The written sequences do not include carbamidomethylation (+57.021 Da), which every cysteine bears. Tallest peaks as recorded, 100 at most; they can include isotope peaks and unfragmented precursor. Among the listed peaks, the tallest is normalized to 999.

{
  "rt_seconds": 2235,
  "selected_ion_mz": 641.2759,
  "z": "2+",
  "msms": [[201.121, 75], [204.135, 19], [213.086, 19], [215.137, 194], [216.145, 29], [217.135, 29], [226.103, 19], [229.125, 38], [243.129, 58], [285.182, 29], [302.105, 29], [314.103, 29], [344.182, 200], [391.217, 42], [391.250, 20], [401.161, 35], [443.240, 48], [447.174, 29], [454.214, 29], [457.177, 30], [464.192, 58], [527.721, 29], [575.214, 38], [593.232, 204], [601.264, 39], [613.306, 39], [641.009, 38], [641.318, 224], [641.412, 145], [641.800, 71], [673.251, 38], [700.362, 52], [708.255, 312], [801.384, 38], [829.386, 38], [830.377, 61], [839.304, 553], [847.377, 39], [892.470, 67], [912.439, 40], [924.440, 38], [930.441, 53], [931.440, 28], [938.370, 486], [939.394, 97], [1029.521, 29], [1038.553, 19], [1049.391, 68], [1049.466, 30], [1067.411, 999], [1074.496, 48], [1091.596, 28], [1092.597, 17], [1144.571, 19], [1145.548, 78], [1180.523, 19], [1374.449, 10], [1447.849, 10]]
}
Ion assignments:
y3 +CER	464.19
y4 +E	593.23
y5 +D	708.26
y6 +M	839.30
y7 +V	938.37
y8 +E	1067.41
b2 +TI	215.14
b3 +E	344.18
y3-17	447.17
y4-18	575.21
y8-18	1049.39
Best match: TIEVMDECER
Assignment confidence: 99%
Other contenders: none in contention
Modifications: only the fixed ones
Error: -0.3 ppm
Share of listed intensity explained: 60%
Bond coverage: 6 of 9
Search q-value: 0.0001
Observed mass: 1280.537 Da

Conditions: The sample was taken from Oncorhynchus mykiss. Rainbow trout were bath-exposed to Yersinia ruckeri biotype 1 (CSF007-82) or biotype 2 (A7959-11), or mock-exposed to sterile broth, and the posterior intestinal mucosa was sampled to profile proteome changes. Pools of three fish form three biological replicates per group; these runs are the information-dependent acquisition runs at 3 days post exposure. Conditions of this sample: material: posterior intestinal mucosa; treatment: mock exposure (sterile tryptic soya broth); time: 3 days post exposure; extract: FASP tryptic digest. The sample was digested using trypsin. Source instrument: TripleTOF 5600.